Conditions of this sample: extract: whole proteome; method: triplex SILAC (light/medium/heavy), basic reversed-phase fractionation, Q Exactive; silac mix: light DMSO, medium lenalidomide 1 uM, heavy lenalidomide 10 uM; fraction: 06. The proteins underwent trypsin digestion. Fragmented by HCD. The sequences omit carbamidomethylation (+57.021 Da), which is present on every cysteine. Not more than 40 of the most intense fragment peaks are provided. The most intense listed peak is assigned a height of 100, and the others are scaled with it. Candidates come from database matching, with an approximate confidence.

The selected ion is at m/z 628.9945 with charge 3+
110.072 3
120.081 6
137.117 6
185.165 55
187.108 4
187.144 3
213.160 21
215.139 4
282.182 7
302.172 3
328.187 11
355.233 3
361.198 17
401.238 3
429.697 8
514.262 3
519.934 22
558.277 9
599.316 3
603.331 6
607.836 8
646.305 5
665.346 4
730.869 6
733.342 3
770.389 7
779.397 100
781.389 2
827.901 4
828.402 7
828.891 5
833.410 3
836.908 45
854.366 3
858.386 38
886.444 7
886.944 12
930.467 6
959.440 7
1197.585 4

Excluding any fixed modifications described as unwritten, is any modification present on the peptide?
Nope.

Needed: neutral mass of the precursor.
Evaluating 3 × (m/z − 1.00728) gives 1883.962 Da.

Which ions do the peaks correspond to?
[(361.198, "y_2 +WR"), (603.331, "y_4 +IE"), (833.410, "y_6 +TE"), (930.467, "y_7 +P"), (607.836, "y_9²⁺ +RK"), (665.346, "y_10²⁺ +D"), (730.869, "y_11²⁺ +M"), (779.397, "y_12²⁺ +P"), (519.934, "y_12³⁺"), (836.908, "y_13²⁺ +D"), (558.277, "y_13³⁺"), (886.444, "y_14²⁺ +V"), (213.160, "b_2 +LV"), (328.187, "b_3 +D"), (770.389, "y_12-H2O²⁺"), (827.901, "y_13-H2O²⁺"), (828.402, "y_13-NH3²⁺"), (185.165, "a_2"), (886.944, "y_14²⁺ iso1")]

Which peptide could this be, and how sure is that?
* LVDPMDRKPTEIEWR (prob. 0.99)